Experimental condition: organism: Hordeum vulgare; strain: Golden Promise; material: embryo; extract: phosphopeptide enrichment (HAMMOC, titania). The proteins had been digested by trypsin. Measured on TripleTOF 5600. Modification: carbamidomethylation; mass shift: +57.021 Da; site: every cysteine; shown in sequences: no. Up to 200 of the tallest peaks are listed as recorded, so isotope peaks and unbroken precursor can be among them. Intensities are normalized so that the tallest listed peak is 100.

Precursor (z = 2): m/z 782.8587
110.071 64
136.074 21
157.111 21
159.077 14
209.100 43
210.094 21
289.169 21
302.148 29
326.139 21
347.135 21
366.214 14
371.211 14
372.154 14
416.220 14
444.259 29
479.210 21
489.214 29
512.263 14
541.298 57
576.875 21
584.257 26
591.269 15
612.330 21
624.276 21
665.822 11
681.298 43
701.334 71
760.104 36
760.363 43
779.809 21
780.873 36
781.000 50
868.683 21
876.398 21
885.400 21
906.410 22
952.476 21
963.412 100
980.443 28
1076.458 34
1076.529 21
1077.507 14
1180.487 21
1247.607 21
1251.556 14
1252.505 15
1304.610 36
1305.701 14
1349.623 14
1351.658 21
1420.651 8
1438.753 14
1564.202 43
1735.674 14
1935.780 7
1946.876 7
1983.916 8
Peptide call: YPGGNLGGPAYGGDNR
Estimated confidence: 90%
Next best: none found
PTMs: none
Elemental formula: C67H97N21O23
Mass error: -2.4 ppm
Intensity explained: 21%
Cleavages seen: 7 of 15
Measured neutral mass: 1563.703 Da
Order not shown by the fragments: G4-N5, L6-G7, G8-A10, Y11-D14, N15-R16
Marked peaks:
701.334 → y15^2
681.298 → y6
1304.610 → y14
489.214 → b5
906.410 → y9
136.074 → imm Y
157.111 → y1-H2O
289.169 → y2
1076.529 → y11
1247.607 → y13